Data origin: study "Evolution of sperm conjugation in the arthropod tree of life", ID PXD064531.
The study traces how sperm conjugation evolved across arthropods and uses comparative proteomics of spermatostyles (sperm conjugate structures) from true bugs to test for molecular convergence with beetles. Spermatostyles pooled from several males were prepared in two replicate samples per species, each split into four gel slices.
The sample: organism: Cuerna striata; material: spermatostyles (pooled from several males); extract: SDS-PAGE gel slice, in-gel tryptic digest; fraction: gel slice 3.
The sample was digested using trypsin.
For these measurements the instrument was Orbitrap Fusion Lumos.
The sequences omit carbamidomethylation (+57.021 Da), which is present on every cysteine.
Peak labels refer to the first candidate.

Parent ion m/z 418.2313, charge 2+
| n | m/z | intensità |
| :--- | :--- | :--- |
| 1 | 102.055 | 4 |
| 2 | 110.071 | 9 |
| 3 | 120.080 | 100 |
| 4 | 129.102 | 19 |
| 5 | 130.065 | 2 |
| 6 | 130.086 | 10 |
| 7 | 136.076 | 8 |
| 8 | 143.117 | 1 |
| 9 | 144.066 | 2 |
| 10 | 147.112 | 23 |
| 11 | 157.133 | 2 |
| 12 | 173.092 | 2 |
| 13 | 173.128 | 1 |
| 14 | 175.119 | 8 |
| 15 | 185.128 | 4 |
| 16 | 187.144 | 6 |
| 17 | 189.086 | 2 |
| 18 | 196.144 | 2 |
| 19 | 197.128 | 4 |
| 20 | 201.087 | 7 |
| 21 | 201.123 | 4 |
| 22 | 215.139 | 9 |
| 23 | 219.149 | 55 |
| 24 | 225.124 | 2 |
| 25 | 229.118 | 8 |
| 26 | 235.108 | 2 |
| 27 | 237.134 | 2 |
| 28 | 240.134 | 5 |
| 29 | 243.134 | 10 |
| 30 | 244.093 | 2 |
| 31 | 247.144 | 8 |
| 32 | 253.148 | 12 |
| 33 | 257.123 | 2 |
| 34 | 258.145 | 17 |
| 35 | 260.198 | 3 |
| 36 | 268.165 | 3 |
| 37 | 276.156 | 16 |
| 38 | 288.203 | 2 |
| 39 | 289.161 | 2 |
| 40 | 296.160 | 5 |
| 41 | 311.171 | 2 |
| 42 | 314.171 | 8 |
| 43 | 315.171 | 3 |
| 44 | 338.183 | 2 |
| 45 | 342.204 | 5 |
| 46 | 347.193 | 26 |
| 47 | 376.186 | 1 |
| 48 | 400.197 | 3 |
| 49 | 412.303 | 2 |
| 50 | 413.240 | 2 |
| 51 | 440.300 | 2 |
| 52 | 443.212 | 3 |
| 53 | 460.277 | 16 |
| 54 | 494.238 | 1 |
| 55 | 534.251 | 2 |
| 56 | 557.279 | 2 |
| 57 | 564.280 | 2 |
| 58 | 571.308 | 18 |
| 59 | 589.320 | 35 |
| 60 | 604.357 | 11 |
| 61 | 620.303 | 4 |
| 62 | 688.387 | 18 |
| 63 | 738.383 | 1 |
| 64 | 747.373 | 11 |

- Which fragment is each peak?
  {"y1 +K": 147.112, "y2 +E": 276.156, "y3 +A": 347.193, "y4 +L": 460.277, "y5 +E": 589.320, "y6 +V": 688.387, "b2 +FV": 247.144, "b3 +E": 376.186, "y1-H2O": 129.102, "y1-NH3": 130.086, "y2-H2O": 258.145, "y5-H2O": 571.308, "a2": 219.149, "int LA-CO": 157.133, "int AE-CO": 173.092, "int LA": 185.128, "int AE": 201.087, "int VE-CO": 201.123, "int EL-CO": 215.139, "int EL-H2O": 225.124, "int VE": 229.118, "int EL": 243.134, "int ELA-H2O": 296.160, "int ELA": 314.171, "int VEL": 342.204, "int VELA": 413.240, "int ELAE": 443.212, "immonium E": 102.055, "immonium F": 120.080}

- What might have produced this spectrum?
  #1 FVELAEK (99%)

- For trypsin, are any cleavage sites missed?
  Missed cleavages: none.

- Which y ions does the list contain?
  y1, y2, y3, y4, y5 and y6.